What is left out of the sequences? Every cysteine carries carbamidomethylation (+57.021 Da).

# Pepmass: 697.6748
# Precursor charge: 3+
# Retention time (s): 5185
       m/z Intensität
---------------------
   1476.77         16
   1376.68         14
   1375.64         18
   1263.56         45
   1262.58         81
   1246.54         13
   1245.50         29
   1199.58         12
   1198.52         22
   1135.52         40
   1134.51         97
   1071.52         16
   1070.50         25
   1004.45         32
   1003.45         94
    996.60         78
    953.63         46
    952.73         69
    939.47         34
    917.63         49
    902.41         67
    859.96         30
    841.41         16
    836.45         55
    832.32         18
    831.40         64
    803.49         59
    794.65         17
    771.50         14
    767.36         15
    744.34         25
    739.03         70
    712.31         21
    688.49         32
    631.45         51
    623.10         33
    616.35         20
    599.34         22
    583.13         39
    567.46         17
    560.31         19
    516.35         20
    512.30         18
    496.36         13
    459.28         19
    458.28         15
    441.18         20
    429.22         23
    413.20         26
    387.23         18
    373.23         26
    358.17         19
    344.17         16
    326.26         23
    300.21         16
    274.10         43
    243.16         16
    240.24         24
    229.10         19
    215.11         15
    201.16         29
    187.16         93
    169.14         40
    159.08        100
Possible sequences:
#1 VSADLETIQMTASLAM(ox)HEK	almost certain, 98%
Mods: oxidation on M16
Elemental formula: C87H147N23O32S2
Calculated monoisotopic mass: 2090.0024 Da
Share of listed intensity explained: 63%
Bond coverage: 15 of 18
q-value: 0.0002
Source protein: Vitellogenin 4 precursor (vtg4, A0A8M1NAN4)
Location: 406-424
Taxon: Danio rerio
Precursor neutral mass: 2090.003 Da
Residues the ladder does not order: L14-A15, H17-K19
Ion assignments:
159.08  a(2)
187.16  b(2)
373.23  b(4)
413.20  y(3)
458.28  a(5)
459.28  y(12)^3
560.31  y(4)
688.49  y(12)^2
739.03  y(13)^2
744.34  y(6)
803.49  y(14)^2
831.40  y(7)
832.32  y(7) isotope
859.96  y(15)^2
902.41  y(8)
917.63  y(16)^2
939.47  b(9)-H2O
952.73  y(17)^2
996.60  y(18)^2
1003.45  y(9)
1004.45  y(9) isotope
1070.50  b(10)-H2O
1071.52  b(10)-H2O isotope
1134.51  y(10)
1135.52  y(10) isotope
1262.58  y(11)
1263.56  y(11) isotope
1375.64  y(12)
1376.68  y(12) isotope
1476.77  y(13)

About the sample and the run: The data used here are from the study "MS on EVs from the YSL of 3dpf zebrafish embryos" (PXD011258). The sample originates from Danio rerio. Sample conditions: material: extracellular vesicles. The digesting enzyme was trypsin. Instrument: LTQ Orbitrap, HCD. Fragment masses are of low resolution, good to about 0.5 m/z.